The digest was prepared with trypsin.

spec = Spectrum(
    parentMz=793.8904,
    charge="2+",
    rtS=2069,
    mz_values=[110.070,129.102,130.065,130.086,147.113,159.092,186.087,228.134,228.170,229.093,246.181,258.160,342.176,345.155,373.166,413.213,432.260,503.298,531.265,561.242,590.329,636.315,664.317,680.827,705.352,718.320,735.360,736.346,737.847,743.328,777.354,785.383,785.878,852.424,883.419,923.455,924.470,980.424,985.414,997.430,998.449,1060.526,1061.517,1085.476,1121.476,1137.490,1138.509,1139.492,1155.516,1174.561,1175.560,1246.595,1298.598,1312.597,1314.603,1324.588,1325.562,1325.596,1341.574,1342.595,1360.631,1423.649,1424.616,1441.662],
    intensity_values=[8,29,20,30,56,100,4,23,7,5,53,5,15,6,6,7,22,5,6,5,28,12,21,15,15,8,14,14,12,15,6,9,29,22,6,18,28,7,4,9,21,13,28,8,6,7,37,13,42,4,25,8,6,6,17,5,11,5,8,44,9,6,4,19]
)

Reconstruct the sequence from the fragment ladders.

The precursor, m/z 793.8904 with charge state 2+, has neutral mass 1585.766 Da.

The y series goes from the C-terminus, and its starting value is water plus a proton (19.018):
y1 147.113: +128.095 = K
y2 246.181: +99.068 = V
y3 432.260: +186.079 = W
y4 503.298: +71.038 = A
y5 590.329: +87.031 = S
y6 705.352: +115.023 = D
y7 852.424: +147.072 = F
y8 923.455: +71.031 = A
y9 1060.526: +137.071 = H
y10 1174.561: +114.035 = N
Whole peptide (MH+) minus the last y ion: 412.21 = an unread stretch

b series, N-terminal residue first, counted from a proton (1.007):
b2 228.134: +227.127 = a gap that fits A + R, or L/I + N, or Q + V (order open)
b3 342.176: +114.042 = N
b4 413.213: +71.037 = A
b6 664.317: +251.104 = a gap that fits H + N (order open)
b7 735.360: +71.043 = A
b 1155.516: +420.156 = an unread stretch
Delta (MH+ - H2O - last b): 413.25 = an unread stretch

From these steps alone: [gap 227.127]NANHAFDSAWVK.

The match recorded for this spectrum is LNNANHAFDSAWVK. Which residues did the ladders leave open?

Gap 227.127 -> LN (227.127)
Total: 1585.764 Da calculated, 1585.766 Da from the precursor.

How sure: very strong, 99%
Matched peaks: Imm-H (110.07); y1-H2O (129.10); y1-NH3 (130.09); y1 (147.11); Imm-W (159.09); internal NA (186.09); b2 (228.13); y2-H2O (228.17); internal NN (229.09); y2 (246.18); b3 (342.18); internal SAW (345.16); b4 (413.21); y3 (432.26); y4 (503.30); y5 (590.33); b6 (664.32); y6 (705.35); b7-NH3 (718.32); b7 (735.36); prec-NH3²⁺ (785.38); y7 (852.42); y8 (923.46); b9-NH3 (980.42); y9 (1060.53); b11-H2O (1137.49); b11 (1155.52); y10 (1174.56); b12-NH3 (1324.59); b12-NH3 isotope (1325.60); b13-NH3 (1423.65)